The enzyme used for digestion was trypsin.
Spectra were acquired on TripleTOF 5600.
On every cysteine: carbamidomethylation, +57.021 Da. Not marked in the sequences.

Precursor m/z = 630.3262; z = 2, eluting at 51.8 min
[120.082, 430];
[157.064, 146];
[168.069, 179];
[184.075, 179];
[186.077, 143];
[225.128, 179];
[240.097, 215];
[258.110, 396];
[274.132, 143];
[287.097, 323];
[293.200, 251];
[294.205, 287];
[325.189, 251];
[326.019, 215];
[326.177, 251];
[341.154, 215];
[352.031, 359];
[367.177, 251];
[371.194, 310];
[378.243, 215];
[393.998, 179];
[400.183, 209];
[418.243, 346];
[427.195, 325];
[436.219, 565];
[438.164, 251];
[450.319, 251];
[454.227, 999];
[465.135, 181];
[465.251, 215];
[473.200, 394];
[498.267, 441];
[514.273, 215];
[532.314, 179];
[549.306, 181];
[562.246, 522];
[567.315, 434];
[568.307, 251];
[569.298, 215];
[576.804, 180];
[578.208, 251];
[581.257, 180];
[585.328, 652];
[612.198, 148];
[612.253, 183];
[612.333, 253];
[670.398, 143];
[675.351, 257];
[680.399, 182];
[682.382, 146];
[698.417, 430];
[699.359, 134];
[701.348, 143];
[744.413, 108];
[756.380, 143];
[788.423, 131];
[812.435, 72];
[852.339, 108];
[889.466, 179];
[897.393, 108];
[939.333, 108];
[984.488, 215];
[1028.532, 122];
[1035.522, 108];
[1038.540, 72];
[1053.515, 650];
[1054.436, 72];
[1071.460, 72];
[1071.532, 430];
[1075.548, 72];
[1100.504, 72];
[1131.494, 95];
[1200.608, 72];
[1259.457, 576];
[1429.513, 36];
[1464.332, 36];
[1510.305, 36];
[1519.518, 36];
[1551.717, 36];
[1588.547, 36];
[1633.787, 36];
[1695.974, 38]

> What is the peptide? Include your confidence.
EGAITIIGGGDSVA (confidence 99%)

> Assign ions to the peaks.
m/z 454.227: b5-H2O+
m/z 585.328: b6+
m/z 1053.515: b12-H2O+
m/z 562.246: y7+
m/z 567.315: b6-H2O+
m/z 698.417: b7+
m/z 1071.532: b12+
m/z 258.110: b3+
m/z 371.194: b4+
m/z 240.097: b3-H2O+
m/z 984.488: b11+
m/z 680.399: b7-H2O+
m/z 889.466: y10+
m/z 788.423: y9+
m/z 812.435: b9+

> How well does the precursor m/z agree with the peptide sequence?
Since the calculated m/z is 630.3275, the error works out to -2.1 ppm.